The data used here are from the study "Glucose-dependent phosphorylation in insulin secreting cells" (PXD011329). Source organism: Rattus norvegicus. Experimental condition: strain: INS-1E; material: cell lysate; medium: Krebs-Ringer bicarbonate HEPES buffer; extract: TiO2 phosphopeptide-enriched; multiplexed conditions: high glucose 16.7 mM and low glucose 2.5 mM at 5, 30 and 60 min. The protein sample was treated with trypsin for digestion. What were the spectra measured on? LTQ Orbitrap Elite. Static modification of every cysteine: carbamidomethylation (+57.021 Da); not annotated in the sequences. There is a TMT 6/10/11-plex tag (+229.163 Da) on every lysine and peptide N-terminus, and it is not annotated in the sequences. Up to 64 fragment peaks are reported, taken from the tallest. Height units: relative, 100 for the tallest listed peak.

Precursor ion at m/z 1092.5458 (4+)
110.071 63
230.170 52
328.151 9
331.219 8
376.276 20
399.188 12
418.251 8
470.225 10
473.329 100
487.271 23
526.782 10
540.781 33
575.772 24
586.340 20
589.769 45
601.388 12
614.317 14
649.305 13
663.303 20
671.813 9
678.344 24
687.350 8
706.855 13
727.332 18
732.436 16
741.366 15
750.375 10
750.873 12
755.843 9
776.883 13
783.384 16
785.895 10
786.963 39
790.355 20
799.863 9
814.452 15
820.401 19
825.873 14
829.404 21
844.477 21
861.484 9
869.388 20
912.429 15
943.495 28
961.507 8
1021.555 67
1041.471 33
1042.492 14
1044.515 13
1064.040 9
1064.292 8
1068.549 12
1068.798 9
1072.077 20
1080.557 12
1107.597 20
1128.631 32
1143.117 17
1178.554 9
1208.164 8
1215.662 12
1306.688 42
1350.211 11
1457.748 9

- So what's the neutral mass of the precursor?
  4366.154 Da, from (m/z − 1.00728) × 4.

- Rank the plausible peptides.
  TSS[Phospho]VVEEHFQGSASPTEAATPAADDKSPGLEMQPK
Reliability: good
Alternatives: none found

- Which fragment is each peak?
  110.071 → Imm-H
230.170 → whole tag
328.151 → int PTE
331.219 → b1
376.276 → y1
399.188 → int PTEA
418.251 → b2
470.225 → int PTEAA
473.329 → y2
487.271 → b3-H3PO4
540.781 → b8-H3PO4^2
586.340 → b4-H3PO4
589.769 → b8^2
601.388 → y3
614.317 → b9-H3PO4^2
663.303 → b9^2
678.344 → b10-H3PO4^2
706.855 → b11-H3PO4^2
727.332 → b10^2
750.375 → b12-H3PO4^2
750.873 → b12-H3PO4^2 M+1
755.843 → b11^2
783.384 → b5
785.895 → b13-H3PO4^2
786.963 → y10^2
790.355 → b12-H2O^2
814.452 → b6-H3PO4
825.873 → b13-H2O^2
829.404 → b14-H3PO4^2
844.477 → y11^2
869.388 → b14-H2O^2
912.429 → b6
943.495 → b7-H3PO4
1021.555 → y15^2
1041.471 → b7
1072.077 → y16^2
1080.557 → b8-H3PO4
1107.597 → y17^2
1128.631 → y8
1143.117 → y18^2
1215.662 → y9
1306.688 → y21^2
1350.211 → y22^2
1457.748 → y25^2

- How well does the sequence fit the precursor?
  m/z calculated: 1092.5394. Resulting error: +5.9 ppm.

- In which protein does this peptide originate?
  Zinc finger ZZ-type and EF-hand domain containing 1 (Zzef1, D3ZG78), residues 1462 to 1496 (not unique: other genes encoding it, 1).